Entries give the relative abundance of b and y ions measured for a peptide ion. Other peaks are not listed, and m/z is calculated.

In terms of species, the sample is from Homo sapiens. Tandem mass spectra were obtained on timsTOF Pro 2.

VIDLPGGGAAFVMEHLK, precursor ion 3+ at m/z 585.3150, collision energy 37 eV
328.187 55 b3
657.337 100 y13^2
657.339 20 y5
756.407 56 y6
903.476 40 y7
974.513 9 y8
1102.571 49 y10
1159.593 23 y11
1216.614 60 y12

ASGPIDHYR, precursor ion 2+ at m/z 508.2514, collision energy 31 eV
313.151 49 b4
338.182 53 y2
426.235 42 b5
475.241 62 y3
590.268 74 y4
703.352 40 y5
800.405 38 y6
841.384 47 b8
857.426 100 y7
944.458 25 y8

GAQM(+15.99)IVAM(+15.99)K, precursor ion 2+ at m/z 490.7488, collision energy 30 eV
294.148 70 y2
365.185 86 y3
404.160 64 b4
464.254 61 y4
517.244 100 b5
577.338 22 y5
724.373 47 y6
852.432 54 y7

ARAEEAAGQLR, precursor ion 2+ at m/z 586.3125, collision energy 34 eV
428.225 71 b4
544.320 100 y5
699.342 83 b7
744.400 80 y7
884.422 49 b9
944.480 96 y9
997.506 54 b10

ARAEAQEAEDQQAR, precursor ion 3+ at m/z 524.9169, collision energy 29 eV
246.156 50 y2
309.154 58 y5^2
374.215 76 y3
428.225 56 b4
499.262 78 b5
502.273 57 y4
600.268 61 b11^2
617.300 73 y5
627.321 28 b6
746.343 43 y6
756.363 27 b7
817.380 36 y7
827.401 58 b8
946.422 31 y8
1071.470 100 b10
1199.529 21 b11